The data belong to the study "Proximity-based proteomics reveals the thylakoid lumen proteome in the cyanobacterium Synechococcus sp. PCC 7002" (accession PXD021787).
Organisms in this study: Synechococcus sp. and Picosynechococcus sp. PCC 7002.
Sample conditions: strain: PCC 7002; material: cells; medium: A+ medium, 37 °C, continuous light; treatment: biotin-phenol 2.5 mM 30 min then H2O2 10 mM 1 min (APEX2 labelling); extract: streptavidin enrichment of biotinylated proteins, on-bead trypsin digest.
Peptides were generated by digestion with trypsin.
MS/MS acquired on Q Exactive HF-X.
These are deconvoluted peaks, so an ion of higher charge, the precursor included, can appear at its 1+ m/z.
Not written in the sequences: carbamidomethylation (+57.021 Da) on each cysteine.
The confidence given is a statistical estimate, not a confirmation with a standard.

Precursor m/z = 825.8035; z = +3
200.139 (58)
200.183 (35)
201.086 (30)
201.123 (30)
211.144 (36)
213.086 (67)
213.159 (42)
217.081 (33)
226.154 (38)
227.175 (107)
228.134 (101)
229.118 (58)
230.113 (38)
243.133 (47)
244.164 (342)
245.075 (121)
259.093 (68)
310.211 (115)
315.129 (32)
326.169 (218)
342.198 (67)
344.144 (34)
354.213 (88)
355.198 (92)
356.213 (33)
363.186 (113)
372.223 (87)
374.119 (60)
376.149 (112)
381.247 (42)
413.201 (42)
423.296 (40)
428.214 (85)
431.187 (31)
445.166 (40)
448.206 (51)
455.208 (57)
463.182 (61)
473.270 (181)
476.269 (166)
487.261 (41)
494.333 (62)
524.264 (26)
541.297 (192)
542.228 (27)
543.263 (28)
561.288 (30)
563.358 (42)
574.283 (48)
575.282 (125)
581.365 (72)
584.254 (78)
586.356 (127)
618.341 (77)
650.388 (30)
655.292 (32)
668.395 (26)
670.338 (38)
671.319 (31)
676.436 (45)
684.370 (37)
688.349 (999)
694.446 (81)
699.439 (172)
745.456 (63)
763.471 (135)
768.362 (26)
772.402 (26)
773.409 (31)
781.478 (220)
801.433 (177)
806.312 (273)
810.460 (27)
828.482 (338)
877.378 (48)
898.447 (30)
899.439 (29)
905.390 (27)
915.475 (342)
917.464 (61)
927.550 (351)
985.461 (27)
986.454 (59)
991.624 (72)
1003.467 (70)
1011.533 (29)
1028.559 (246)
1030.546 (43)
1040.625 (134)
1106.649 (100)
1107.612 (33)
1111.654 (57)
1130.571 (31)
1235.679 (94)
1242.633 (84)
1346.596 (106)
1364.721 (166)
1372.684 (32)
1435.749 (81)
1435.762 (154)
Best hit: IPVIASLSPLDEEALVEILTQPK
ID confidence: 0.99
Modifications: none | Calculated monoisotopic mass: 2474.3884 Da | Cleavages seen: 19 of 22 | Protein match: ATP-dependent Clp protease ATP-binding subunit ClpX (clpX, B1XN45) | Observed mass: 2474.389 Da | Order not shown by the fragments: I1-P2, P9-L10, P22-K23
Peak identities:
mz,ion
927.550,y8
244.164,y2
828.482,y7
781.478,b8
326.169,int(PLD)
473.270,y4
699.439,y6
1364.721,b13
1435.762,b14
763.471,b8-18
1040.625,y9
586.356,y5
310.211,b3
228.134,y4-18^2
1106.649,b11
1235.679,b12
355.198,y3-17
354.213,y3-18
372.223,y3
694.446,b7
584.254,int(PLDEE)
581.365,b6
991.624,b10
342.198,int(LVE)
494.333,b5
374.119,int(DEE)
1111.654,y10
455.208,int(PLDE)
676.436,b7-18
413.201,int(SPLD)
563.358,b6-18
381.247,int(PVIA)
423.296,b4
226.154,y2-18
211.144,b2
655.292,int(PLDEEA)
810.460,y7-18